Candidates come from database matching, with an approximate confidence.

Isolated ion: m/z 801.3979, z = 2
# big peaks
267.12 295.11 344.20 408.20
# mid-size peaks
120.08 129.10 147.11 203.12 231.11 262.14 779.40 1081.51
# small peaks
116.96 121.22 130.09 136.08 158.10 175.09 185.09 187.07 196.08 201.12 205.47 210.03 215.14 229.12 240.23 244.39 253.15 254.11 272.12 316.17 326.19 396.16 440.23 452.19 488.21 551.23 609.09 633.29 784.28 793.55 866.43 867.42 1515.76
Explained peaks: 147.11 -> y1 +K; 262.14 -> y2 +D; 779.40 -> y7; 866.43 -> y8 +S; 1081.51 -> y10 +TN; 295.11 -> b2 +M(ox)F; 408.20 -> b3 +L; 129.10 -> y1-H2O; 130.09 -> y1-NH3; 231.11 -> b2-CH4SO; 344.20 -> b3-CH4SO; 267.12 -> a2; 185.09 -> int SP; 215.14 -> int IT; 254.11 -> int SPS-H2O; 272.12 -> int SPS; 633.29 -> int PSSFVD; 120.08 -> F immonium
Interpretation: M(ox)FLITNSPSSFVDK [firm, 99%]
PTMs: oxidation on M1
Chemical formula: C72H112N16O23S
Explained intensity: 78%
Bond coverage: 7 of 13
Measured neutral mass: 1600.781 Da
Order not shown by the fragments: M1-F2, T5-N6, P8-V12

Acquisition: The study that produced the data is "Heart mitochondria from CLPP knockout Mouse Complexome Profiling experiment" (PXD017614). The biological source of the sample is Mus musculus. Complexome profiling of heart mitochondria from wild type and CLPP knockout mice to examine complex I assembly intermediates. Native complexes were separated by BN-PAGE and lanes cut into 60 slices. Sample conditions: material: heart mitochondria; extract: digitonin, BN-PAGE gel slices. The proteins had been digested by trypsin. Tandem mass spectra were obtained on Q Exactive. Note that fragments of known charge are reported as if singly charged.